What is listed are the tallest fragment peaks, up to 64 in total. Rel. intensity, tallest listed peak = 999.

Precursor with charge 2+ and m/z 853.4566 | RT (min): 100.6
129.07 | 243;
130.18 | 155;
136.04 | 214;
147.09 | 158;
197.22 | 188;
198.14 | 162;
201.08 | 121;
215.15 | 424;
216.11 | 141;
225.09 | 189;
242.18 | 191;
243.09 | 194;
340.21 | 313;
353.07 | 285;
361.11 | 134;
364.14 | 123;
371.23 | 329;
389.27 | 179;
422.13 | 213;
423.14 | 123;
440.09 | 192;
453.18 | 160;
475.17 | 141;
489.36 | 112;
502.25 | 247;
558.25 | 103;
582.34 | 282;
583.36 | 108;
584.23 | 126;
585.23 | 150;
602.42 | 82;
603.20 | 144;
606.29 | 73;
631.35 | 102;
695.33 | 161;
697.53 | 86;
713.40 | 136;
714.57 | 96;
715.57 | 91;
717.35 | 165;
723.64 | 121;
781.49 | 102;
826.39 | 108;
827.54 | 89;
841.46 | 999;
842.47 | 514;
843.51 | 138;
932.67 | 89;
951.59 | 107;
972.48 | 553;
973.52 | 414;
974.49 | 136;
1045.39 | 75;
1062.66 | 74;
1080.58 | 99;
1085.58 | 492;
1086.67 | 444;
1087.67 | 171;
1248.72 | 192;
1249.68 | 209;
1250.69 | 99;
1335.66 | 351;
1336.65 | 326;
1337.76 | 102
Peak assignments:
y1+: 147.09
y3+: 389.27
y4+: 502.25
y5+: 631.35
y7+: 841.46
y8+: 972.48
y9+: 1085.58
y10+: 1248.72
y11+: 1335.66
b2+: 243.09
b3+: 371.23
y1-H2O+: 129.07
y2-H2O+: 242.18
b2-H2O+: 225.09
b3-H2O+: 353.07
b4-H2O+: 440.09
b5-H2O+: 603.20
b6-NH3+: 717.35
a2+: 215.15
imm. Y: 136.04
y7+ M+1: 842.47
y8+ M+1: 973.52
y11+ M+1: 1336.65
Matches: {"ELQSYLMPLEIELK": "very high, 99%"}
Molecular formula: C78H128N16O24S
Calculated monoisotopic mass: 1704.9008 Da
Matched intensity: 55%
Backbone bonds with an ion: 10 of 13
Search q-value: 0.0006
Order not shown by the fragments: E1-L2, P8-L9, E12-L13

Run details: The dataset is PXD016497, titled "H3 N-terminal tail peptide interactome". In terms of species, the sample is from Xenopus laevis. The sample: material: egg extract; extract: biotinylated H3.3 N-terminal tail peptide pull-down, streptavidin beads. The digest was prepared with trypsin. Run on Orbitrap Fusion, fragmented with HCD. MS2 resolution: low (0.5 m/z tolerance).